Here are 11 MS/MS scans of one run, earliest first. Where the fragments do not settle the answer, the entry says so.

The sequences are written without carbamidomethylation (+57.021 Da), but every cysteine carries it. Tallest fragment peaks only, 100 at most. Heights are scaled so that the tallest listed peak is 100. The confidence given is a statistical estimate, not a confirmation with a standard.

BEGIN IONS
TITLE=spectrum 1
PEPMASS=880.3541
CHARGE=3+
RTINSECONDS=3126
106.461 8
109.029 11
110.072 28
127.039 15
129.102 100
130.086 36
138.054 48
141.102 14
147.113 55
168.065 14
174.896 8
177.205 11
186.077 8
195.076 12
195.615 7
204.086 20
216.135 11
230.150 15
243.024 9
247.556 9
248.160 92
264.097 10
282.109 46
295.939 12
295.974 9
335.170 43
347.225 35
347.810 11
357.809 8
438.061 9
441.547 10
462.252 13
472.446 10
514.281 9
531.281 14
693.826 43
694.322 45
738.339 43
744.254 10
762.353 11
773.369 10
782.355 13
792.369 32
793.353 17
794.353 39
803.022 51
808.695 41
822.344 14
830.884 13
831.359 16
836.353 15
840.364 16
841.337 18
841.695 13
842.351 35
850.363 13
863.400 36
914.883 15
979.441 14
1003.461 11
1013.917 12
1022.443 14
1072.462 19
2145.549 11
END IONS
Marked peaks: 147.113 y1 +K, 248.160 y2 +T, 347.225 y3 +V, 462.252 y4 +D, 792.369 y7 +SNE, 863.400 y8 +A, 693.826 y12²⁺, 841.337 b7, 129.102 y1-H2O, 130.086 y1-NH3, 230.150 y2-H2O, 850.363 y15-H3PO4²⁺, 914.883 y16-H3PO4²⁺, 1022.443 y18-H3PO4²⁺, 110.072 imm H, 694.322 y12²⁺ 13C
Possible sequences:
- ETS(ph)VSKEDT(ph)DHEEKASNEDVTK selected as M+1 (prob. 35%)
- ET(ph)SVSKEDT(ph)DHEEKASNEDVTK selected as M+1 (prob. 35%)
- ETSVS(ph)KEDT(ph)DHEEKASNEDVTK selected as M+1 (prob. 10%)
- something else (prob. 20%)
The doubt is over which residue is modified.

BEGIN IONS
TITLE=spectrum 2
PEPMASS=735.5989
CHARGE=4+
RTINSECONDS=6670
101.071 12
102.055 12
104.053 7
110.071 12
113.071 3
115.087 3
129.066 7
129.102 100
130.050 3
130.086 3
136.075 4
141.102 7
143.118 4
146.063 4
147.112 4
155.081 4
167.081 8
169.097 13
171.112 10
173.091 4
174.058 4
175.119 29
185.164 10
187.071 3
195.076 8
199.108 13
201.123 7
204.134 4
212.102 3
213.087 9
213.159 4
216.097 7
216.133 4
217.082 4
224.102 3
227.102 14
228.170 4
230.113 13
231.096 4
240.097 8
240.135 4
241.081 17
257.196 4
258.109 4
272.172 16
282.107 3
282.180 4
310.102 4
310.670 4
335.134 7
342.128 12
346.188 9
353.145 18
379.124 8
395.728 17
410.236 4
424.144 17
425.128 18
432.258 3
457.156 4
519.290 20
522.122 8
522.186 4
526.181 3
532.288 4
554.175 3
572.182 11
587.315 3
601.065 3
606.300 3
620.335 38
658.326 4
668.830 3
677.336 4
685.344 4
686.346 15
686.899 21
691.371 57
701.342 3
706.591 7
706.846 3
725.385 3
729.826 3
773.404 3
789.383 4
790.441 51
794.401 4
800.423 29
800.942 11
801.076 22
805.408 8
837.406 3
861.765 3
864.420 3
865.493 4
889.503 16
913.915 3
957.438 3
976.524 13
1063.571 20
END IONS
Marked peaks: 175.119 y1 +R, 432.258 y3 +KE, 519.290 y4 +S, 620.335 y5 +T, 310.670 y5²⁺, 691.371 y6 +A, 346.188 y6²⁺, 790.441 y7 +V, 395.728 y7²⁺, 889.503 y8 +V, 976.524 y9 +S, 1063.571 y10 +S, 532.288 y10²⁺, 800.942 y15²⁺, 800.423 y22³⁺, 258.109 b2 +QE, 773.404 y7-NH3, 587.315 y11-H2O²⁺, 240.097 b2-H2O, 241.081 b2-NH3, 522.122 b4-H2O, 101.071 a1, 230.113 a2, 282.180 int(PAL), 342.128 int(DPE), 410.236 int(PALQ), 457.156 int(DPED), 572.182 int(PEDDD), 102.055 imm E
Possible sequences:
- QES(ph)DPEDDDVKKPALQSSVVATSKER selected as M+1 (prob. 90%)
Calculated monoisotopic mass: 2937.3605 Da | Share of listed intensity explained: 44% | Bonds covered: 12 of 25 | Source protein: Pinin (PNN, Q9H307) | Order taken from the database: Q1-E2, S3-D4, P5-K11, K12-Q16, K24-E25

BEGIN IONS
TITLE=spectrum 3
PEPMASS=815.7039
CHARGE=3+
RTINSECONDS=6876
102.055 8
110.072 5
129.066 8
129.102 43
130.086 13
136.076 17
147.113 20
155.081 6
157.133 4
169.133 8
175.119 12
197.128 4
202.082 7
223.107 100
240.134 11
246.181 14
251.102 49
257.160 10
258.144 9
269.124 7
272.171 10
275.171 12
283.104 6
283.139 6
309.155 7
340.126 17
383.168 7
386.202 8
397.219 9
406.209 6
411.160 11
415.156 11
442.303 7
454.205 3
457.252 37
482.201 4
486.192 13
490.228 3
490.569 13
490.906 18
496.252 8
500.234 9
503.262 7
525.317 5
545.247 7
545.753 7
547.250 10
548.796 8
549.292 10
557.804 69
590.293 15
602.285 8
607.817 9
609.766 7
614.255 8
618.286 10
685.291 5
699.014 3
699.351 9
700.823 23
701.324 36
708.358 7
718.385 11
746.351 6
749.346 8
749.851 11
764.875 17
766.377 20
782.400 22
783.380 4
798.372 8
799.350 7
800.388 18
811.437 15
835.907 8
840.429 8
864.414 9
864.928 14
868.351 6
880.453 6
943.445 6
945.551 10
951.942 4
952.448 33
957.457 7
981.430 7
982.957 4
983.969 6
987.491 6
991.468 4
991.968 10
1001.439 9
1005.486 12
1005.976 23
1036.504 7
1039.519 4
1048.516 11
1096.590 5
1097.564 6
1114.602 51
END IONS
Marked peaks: 147.113 y1 +K, 275.171 y2 +Q, 590.293 y4 +WE, 718.385 y5 +K, 1114.602 y9, 557.804 y9²⁺, 764.875 y15²⁺, 800.388 y16²⁺ +A, 835.907 y17²⁺ +A, 864.414 y18²⁺ +G, 251.102 b2 +SY, 129.102 y1-H2O, 130.086 y1-NH3, 257.160 y2-H2O, 258.144 y2-NH3, 386.202 y3-H2O, 1096.590 y9-H2O, 1097.564 y9-NH3, 548.796 y9-H2O²⁺, 549.292 y9-NH3²⁺, 699.351 y13-NH3²⁺, 991.468 y22-H3PO4²⁺, 490.228 b5-H3PO4, 547.250 b6-H3PO4, 618.286 b7-H3PO4, 746.351 b9-H3PO4, 223.107 a2, 269.124 int(PGN), 397.219 int(PGNK), 525.317 int(PGNKK), 102.055 imm E, 136.076 imm Y, 991.968 y22-H3PO4²⁺ 13C
Possible sequences:
- SYLS(ph)GGAGAAGGGGADPGNKKWEQK selected as M+2 (prob. 98%)
Calculated monoisotopic mass: 2442.0965 Da | Share of listed intensity explained: 47% | Bonds covered: 10 of 24 | Source protein: Transcriptional repressor protein YY1 (YY1, P25490) | Order taken from the database: S1-Y2, L3-A7, G11-D16, P17-K20, W22-E23

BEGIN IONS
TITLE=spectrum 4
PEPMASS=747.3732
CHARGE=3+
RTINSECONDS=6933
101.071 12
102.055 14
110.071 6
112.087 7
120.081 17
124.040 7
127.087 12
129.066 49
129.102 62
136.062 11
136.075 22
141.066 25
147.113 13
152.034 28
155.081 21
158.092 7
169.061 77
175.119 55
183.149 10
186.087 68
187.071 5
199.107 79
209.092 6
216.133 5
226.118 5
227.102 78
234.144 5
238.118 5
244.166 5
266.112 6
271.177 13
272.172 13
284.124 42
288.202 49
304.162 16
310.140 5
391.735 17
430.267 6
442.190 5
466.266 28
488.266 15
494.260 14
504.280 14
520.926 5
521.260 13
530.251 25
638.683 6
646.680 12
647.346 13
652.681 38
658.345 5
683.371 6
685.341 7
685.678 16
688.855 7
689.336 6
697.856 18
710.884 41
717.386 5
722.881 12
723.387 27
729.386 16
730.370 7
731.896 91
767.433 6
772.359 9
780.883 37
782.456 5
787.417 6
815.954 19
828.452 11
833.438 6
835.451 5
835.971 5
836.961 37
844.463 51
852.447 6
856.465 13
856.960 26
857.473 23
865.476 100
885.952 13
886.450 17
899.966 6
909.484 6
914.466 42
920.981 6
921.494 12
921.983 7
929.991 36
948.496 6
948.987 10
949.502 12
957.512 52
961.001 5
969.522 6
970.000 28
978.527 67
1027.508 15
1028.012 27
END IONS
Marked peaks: 175.119 y1 +R, 272.172 y2 +P, 782.456 y7, 391.735 y7²⁺, 780.883 y14²⁺, 885.952 y16²⁺ +PL, 914.466 y17²⁺ +G, 1027.508 y19²⁺ +PE, 685.341 y19³⁺, 186.087 b2 +GQ, 683.371 y13-H3PO4²⁺, 731.896 y14-H3PO4²⁺, 836.961 y16-H3PO4²⁺, 865.476 y17-H3PO4²⁺, 929.991 y18-H3PO4²⁺, 978.527 y19-H3PO4²⁺, 169.061 b2-NH3, 266.112 b3-NH3, 158.092 a2, 284.124 int(PEG), 494.260 int(PEGPL), 101.071 imm Q, 102.055 imm E, 112.087 imm R-NH3, 685.678 y19³⁺ 13C, 886.450 y16²⁺ 13C, 1028.012 y19²⁺ 13C
Possible sequences:
- GQPEGPLPSSSPRS(ph)PSGLRPR selected as M+1 (prob. 70%)
- GQPEGPLPSSS(ph)PRSPSGLRPR selected as M+1 (prob. 10%)
- GQPEGPLPSS(ph)SPRSPSGLRPR selected as M+1 (prob. 10%)
- GQPEGPLPS(ph)SSPRSPSGLRPR selected as M+1 (prob. 5%)
The doubt is over which residue is modified.
Source protein: Tuberin (TSC2, P49815)

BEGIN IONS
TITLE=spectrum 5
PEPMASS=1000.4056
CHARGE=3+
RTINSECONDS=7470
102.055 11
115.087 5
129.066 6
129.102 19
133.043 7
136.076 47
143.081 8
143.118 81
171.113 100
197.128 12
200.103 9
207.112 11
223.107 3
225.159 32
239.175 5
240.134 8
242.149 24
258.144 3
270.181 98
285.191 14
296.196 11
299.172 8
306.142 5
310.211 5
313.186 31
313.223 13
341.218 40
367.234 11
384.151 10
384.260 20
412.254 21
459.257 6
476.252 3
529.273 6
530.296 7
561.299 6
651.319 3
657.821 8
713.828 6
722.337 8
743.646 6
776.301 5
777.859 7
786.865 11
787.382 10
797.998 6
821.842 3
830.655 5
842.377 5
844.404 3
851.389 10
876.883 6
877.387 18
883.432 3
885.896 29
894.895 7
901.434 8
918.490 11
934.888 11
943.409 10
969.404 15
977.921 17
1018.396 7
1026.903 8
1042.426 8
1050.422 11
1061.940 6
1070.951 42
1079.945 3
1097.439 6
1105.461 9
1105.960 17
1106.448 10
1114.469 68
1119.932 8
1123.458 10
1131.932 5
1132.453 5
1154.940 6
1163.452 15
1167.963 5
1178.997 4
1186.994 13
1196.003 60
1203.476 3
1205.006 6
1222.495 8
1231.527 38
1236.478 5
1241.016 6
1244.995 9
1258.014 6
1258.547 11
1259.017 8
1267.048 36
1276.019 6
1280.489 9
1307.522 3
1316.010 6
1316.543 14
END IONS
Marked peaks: 561.299 y4, 787.382 y6 +PE, 844.404 y7 +G, 901.434 y8 +G, 529.273 y9²⁺ +R, 657.821 y11²⁺ +QE, 722.337 y12²⁺ +E, 786.865 y13²⁺ +E, 851.389 y14²⁺ +E, 934.888 y15²⁺ +S(ph), 171.113 b2 +GL, 270.181 b3 +V, 341.218 b4 +A, 412.254 b5 +A, 1154.940 b21²⁺, 129.102 y1-H2O, 258.144 y2-H2O, 883.432 y8-H2O, 713.828 y12-NH3²⁺, 777.859 y13-H2O²⁺, 842.377 y14-H2O²⁺, 885.896 y15-H3PO4²⁺, 943.409 y16-H3PO4²⁺, 1026.903 y17-H3PO4²⁺, 1119.932 y19-H3PO4²⁺, 1163.452 y20-H3PO4²⁺, 1244.995 y21-H3PO4²⁺, 1280.489 y22-H3PO4²⁺, 1316.010 y23-H3PO4²⁺, 1105.960 b21-H3PO4²⁺, 143.118 a2, 313.223 a4, 384.260 a5, 115.087 int(AA-CO), 143.081 int(AA), 242.149 int(VAA), 306.142 int(AAY), 102.055 imm E, 136.076 imm Y
Possible sequences:
- GLVAAYSGES(ph)DS(ph)EEEQERGGPEREEK selected as M+1 (prob. 90%)
- GLVAAYS(ph)GESDS(ph)EEEQERGGPEREEK selected as M+1 (prob. 10%)
The doubt is over which residue is modified.
Calculated monoisotopic mass: 2997.1914 Da | Share of listed intensity explained: 50% | Bonds covered: 15 of 25 | Source protein: RNA-binding protein 10 (RBM10, P98175) | Order taken from the database: G1-L2, Y6-D11, Q16-E17, R23-K26

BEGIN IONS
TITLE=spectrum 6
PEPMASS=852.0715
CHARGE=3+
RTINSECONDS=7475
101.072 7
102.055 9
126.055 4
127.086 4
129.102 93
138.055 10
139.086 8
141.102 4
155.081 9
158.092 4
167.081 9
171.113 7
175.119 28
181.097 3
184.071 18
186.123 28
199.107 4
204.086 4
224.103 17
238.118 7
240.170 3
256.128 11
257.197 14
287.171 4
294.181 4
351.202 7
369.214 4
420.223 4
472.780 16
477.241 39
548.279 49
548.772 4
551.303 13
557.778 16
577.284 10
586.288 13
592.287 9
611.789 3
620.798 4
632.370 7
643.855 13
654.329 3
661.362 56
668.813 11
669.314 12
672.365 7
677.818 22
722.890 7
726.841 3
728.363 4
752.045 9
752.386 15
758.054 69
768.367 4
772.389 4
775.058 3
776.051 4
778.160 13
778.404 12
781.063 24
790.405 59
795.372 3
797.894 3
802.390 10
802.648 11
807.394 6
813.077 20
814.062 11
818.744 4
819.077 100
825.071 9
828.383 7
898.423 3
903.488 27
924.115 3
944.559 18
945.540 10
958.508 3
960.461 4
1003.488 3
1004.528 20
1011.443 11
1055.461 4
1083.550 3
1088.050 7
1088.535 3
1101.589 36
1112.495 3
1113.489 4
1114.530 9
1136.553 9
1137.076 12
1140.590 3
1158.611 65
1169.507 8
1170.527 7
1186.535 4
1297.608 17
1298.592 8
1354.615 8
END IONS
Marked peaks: 175.119 y1 +R, 420.223 y4 +TGS, 477.241 y5 +G, 548.279 y6 +A, 661.362 y7 +L, 790.405 y8 +E, 903.488 y9 +L, 1004.528 y10 +T, 1101.589 y11 +P, 551.303 y11²⁺, 1158.611 y12 +G, 643.855 y13²⁺ +K, 672.365 y14²⁺ +G, 722.890 y15²⁺ +T, 958.508 y19²⁺, 1088.050 y22²⁺ +GSD, 758.054 y23³⁺ +P, 158.092 y1-NH3, 772.389 y8-H2O, 1140.590 y12-H2O, 778.404 y16-H2O²⁺, 184.071 b3-H3PO4, 795.372 b9-H3PO4, 1011.443 b11-H3PO4, 1112.495 b12-H3PO4, 1169.507 b13-H3PO4, 1297.608 b14-H3PO4, 677.818 b15-H3PO4²⁺, 819.077 prec-H3PO4³⁺, 127.086 int(PG-CO), 155.081 int(PG), 171.113 int(PT-CO), 181.097 int(PT-H2O), 186.123 int(GK), 199.107 int(PT), 238.118 int(GPT-H2O), 256.128 int(GPT), 287.171 int(TGK), 369.214 int(GPTL), 102.055 imm E, 1113.489 b12-H3PO4 13C
Possible sequences:
- GGS(ph)PGSDRVSETGKGPTLELAGTGSR selected as M+1 (prob. 99%)
Calculated monoisotopic mass: 2552.1868 Da | Share of listed intensity explained: 59% | Bonds covered: 16 of 25 | Source protein: Putative Polycomb group protein ASXL2 (ASXL2, Q76L83) | Order taken from the database: G1-S3, G5-D7, R8-E11, T23-S25

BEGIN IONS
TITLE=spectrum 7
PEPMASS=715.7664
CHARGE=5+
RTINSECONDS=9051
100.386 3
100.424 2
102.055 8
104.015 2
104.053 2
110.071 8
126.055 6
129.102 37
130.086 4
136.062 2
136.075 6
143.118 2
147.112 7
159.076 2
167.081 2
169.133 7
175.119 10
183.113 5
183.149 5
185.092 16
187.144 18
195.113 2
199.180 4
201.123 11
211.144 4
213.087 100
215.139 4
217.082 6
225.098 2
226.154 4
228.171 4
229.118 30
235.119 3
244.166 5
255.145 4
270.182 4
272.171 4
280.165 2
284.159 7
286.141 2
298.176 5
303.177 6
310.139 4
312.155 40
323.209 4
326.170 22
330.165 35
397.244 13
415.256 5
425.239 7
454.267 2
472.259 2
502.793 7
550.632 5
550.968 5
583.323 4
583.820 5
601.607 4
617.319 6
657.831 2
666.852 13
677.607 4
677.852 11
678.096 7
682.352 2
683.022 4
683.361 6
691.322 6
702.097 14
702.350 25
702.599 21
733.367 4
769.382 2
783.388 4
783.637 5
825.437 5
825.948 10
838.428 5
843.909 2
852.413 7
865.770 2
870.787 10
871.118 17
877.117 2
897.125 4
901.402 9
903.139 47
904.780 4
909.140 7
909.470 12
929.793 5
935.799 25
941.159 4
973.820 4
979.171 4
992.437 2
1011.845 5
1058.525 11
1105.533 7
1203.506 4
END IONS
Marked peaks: 175.119 y1 +R, 272.171 y2 +P, 733.367 y6, 1058.525 y9 +PVE, 691.322 y11²⁺ +RS(ph), 901.402 y15²⁺, 935.799 y24³⁺, 1011.845 y26³⁺ +DI, 229.118 b2 +LD, 330.165 b3 +T, 255.145 y2-NH3, 852.413 y15-H3PO4²⁺, 312.155 b3-H2O, 425.239 b4-H2O, 201.123 a2, 280.165 int(SIP-H2O), 298.176 int(SIP), 323.209 int(PPK), 326.170 int(IPD), 102.055 imm E, 110.071 imm H
Possible sequences:
- LDTIPDIPPPRPPKPHPAHDRS(ph)PVETCSIPR selected as M+2 (prob. 90%)
Calculated monoisotopic mass: 3571.7759 Da | Share of listed intensity explained: 29% | Bonds covered: 10 of 30 | Source protein: GRB2-associated-binding protein 1 (GAB1, Q13480) | Order taken from the database: L1-D2, I4-P5, D6-I7, P8-H16, P17-D20, R21-S22, P23-E25, T26-I29

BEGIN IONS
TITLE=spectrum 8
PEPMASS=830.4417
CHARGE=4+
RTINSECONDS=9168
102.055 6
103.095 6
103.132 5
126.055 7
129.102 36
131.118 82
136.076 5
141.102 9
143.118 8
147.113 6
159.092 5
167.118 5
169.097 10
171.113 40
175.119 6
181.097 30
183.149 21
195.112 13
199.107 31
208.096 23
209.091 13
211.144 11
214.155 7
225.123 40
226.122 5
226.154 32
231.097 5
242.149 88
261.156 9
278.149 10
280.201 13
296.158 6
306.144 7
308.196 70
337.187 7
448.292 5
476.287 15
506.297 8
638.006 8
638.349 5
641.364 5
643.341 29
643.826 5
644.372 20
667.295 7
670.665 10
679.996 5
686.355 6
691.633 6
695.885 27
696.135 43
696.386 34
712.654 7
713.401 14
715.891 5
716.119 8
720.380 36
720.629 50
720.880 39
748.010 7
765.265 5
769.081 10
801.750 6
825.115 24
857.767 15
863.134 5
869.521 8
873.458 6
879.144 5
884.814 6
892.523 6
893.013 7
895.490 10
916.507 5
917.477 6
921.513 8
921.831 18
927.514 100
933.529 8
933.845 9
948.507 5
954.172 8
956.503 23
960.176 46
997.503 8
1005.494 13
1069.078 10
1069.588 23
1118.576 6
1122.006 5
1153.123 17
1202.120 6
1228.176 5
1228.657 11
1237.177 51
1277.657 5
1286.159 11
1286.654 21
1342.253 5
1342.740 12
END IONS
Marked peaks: 147.113 y1 +K, 261.156 y2 +N, 643.341 y6, 1005.494 y18²⁺, 670.665 y18³⁺, 1202.120 y22²⁺, 801.750 y22³⁺, 1286.159 y24²⁺ +PA, 857.767 y24³⁺, 960.176 y27³⁺ +PPI, 242.149 b2 +LQ, 129.102 y1-H2O, 997.503 y9-H3PO4, 956.503 y18-H3PO4²⁺, 1069.078 y20-H3PO4²⁺, 1153.123 y22-H3PO4²⁺, 1237.177 y24-H3PO4²⁺, 1277.657 y24-NH3²⁺, 1342.253 y26-H3PO4²⁺, 225.123 b2-NH3, 214.155 a2, 278.149 int(PTP-H2O), 296.158 int(PTP), 308.196 int(PPI), 337.187 int(PAPA), 476.287 int(PPIPA), 506.297 int(PTPPI), 102.055 imm E, 1069.588 y20-H3PO4²⁺ 13C, 1286.654 y24²⁺ 13C
Possible sequences:
- LQPTPPIPAPAPKPAAPPRPLDRES(ph)PGVENK selected as M+1 (prob. 90%)
Calculated monoisotopic mass: 3316.7333 Da | Share of listed intensity explained: 37% | Bonds covered: 8 of 30 | Source protein: B-cell CLL/lymphoma 9 protein (BCL9, O00512) | Order taken from the database: L1-Q2, P3-T4, P5-I7, P8-A9, P10-K13, P14-S25, P26-E29

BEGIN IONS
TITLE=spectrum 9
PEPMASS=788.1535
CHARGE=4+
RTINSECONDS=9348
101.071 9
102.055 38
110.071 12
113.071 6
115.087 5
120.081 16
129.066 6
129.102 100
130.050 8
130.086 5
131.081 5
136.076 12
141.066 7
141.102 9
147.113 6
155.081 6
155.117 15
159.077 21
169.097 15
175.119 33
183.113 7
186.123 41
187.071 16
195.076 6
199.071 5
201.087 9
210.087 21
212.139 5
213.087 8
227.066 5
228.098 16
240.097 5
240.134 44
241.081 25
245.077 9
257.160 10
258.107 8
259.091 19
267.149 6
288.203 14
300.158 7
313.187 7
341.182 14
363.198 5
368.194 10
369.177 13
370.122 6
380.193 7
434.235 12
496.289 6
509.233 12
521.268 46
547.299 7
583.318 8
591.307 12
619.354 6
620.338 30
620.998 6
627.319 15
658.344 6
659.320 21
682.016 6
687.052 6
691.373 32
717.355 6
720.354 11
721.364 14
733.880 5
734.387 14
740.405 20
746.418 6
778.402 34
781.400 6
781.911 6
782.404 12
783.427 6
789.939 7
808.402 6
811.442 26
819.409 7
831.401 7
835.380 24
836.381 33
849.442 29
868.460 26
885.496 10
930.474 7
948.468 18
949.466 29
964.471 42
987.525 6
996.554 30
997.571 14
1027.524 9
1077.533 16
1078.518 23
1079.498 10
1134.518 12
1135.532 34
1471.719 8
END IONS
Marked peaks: 175.119 y1 +R, 363.198 y3 +TS, 434.235 y4 +A, 521.268 y5 +S, 620.338 y6 +V, 691.373 y7 +A, 778.402 y8 +S, 849.442 y9 +A, 964.471 y10 +D, 627.319 b5, 740.405 b6 +L, 811.442 b7 +A, 868.460 b8 +G, 996.554 b9 +K, 746.418 b14²⁺, 789.939 b15²⁺ +S, 1471.719 y15-H3PO4, 240.134 int(PAA), 257.160 int(AGK), 313.187 int(KSP), 368.194 int(PAAQ), 496.289 int(PAAQK), 583.318 int(PAAQKS), 101.071 imm Q, 102.055 imm E
Possible sequences:
- NNREILAGKPAAQKSPS(ph)DLLDASAVSATSR selected as M+2 (prob. 70%)
- NNREILAGKPAAQKS(ph)PSDLLDASAVSATSR selected as M+2 (prob. 25%)
The doubt is over which residue is modified.
Source protein: Syntaxin-10 (STX10, O60499)

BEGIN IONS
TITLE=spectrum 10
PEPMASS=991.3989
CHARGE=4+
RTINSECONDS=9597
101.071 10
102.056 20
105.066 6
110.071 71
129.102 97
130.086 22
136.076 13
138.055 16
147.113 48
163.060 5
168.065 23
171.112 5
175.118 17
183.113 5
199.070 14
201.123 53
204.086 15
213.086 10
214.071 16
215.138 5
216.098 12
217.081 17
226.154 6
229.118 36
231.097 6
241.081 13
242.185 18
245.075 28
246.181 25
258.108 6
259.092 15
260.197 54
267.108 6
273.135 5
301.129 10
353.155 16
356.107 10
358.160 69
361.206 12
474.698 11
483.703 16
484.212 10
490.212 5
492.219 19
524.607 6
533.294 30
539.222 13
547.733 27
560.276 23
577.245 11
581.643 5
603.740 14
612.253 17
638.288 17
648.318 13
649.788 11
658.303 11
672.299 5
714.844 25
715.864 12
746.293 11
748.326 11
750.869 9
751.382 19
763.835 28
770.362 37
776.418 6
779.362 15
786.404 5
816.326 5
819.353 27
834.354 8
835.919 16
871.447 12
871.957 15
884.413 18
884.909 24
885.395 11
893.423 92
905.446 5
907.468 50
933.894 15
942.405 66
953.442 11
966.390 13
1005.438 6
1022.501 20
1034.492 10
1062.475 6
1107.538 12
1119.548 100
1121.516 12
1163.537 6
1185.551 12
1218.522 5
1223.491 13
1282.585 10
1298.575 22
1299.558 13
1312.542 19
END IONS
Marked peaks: 175.118 y1 +R, 638.288 y6, 751.382 y7 +L, 907.468 y9 +GV, 1022.501 y10 +N(deam), 1119.548 y11 +P, 560.276 y11²⁺, 1282.585 y12 +Y, 216.098 b2 +SQ, 353.155 b3 +H, 490.212 b4 +H, 577.245 b5 +S, 966.390 b9, 483.703 b9²⁺, 547.733 b10²⁺ +Q, 1223.491 b11 +E, 612.253 b11²⁺, 746.293 b13²⁺ +T(ph)S, 199.070 b2-NH3, 834.354 b8-H2O, 474.698 b9-H2O²⁺, 539.222 b10-NH3²⁺, 603.740 b11-NH3²⁺, 101.071 imm Q, 102.056 imm E, 110.071 imm H, 136.076 imm Y
Possible sequences:
- SQHHSSTSNQET(ph)SDSEMEMEAEHYPN(deam)GVLGSMSTR selected as M+1 (prob. 90%)
Calculated monoisotopic mass: 3960.5510 Da | Share of listed intensity explained: 29% | Bonds covered: 15 of 34 | Source protein: Ran-binding protein 10 (RANBP10, Q6VN20) | Order taken from the database: S1-Q2, S6-N9, T12-S13, D14-H23, G27-V28, G30-T34

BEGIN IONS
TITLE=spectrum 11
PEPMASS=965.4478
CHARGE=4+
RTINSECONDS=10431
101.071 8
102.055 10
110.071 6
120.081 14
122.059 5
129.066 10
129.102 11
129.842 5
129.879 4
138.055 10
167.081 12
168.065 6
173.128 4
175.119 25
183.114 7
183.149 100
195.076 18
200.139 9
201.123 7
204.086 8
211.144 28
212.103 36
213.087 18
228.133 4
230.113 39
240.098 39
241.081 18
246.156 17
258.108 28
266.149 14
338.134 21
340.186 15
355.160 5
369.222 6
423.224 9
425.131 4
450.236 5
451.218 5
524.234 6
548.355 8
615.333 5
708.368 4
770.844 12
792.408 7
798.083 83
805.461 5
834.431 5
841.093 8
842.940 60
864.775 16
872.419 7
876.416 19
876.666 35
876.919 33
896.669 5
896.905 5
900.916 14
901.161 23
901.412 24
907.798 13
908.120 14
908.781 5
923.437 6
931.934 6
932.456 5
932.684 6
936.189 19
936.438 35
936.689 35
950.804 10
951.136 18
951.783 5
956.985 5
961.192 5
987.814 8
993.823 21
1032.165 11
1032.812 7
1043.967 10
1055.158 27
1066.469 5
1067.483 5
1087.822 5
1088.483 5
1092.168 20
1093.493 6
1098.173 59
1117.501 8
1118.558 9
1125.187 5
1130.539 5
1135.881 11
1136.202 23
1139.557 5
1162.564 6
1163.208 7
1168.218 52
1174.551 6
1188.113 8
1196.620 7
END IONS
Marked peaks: 175.119 y1 +R, 548.355 y4 +LLF, 805.461 y6 +QE, 842.940 y14²⁺, 1196.620 y20²⁺, 798.083 y20³⁺, 841.093 y21³⁺ +E, 864.775 y22³⁺ +A, 907.798 y23³⁺ +E, 950.804 y24³⁺ +E, 993.823 y25³⁺ +E, 1032.165 y26³⁺ +D, 1087.822 y27³⁺ +S(ph), 900.916 y30⁴⁺ +PIE, 258.108 b2 +QE, 355.160 b3 +P, 834.431 y14-NH3²⁺, 1188.113 y20-NH3²⁺, 240.098 b2-H2O, 241.081 b2-NH3, 338.134 b3-NH3, 450.236 b4-H2O, 451.218 b4-NH3, 101.071 a1, 230.113 a2, 340.186 int(EPI), 708.368 int(PPREVE), 102.055 imm E, 120.081 imm F, 901.161 y30⁴⁺ 13C, 901.412 y30⁴⁺ 13C2, 951.136 y24³⁺ 13C
Possible sequences:
- QEPIES(ph)DEEEAEPPREVEPGQRQPSEQELLFR selected as M+1 (prob. 90%)
Calculated monoisotopic mass: 3856.7429 Da | Share of listed intensity explained: 38% | Bonds covered: 14 of 31 | Source protein: Histone deacetylase 4 (HDAC4, P56524) | Order taken from the database: Q1-E2, I4-E5, P13-E18, P19-E26, Q27-E28, L29-F31

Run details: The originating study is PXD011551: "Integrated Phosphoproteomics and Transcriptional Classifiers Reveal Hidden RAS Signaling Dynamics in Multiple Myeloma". The biological source of the sample is Homo sapiens. Sample details: health: multiple myeloma; strain: AMO-1; extract: phosphopeptide enrichment (Fe3+-IMAC). For digestion, trypsin was used. MS/MS on Q Exactive Plus, fragmentation by HCD.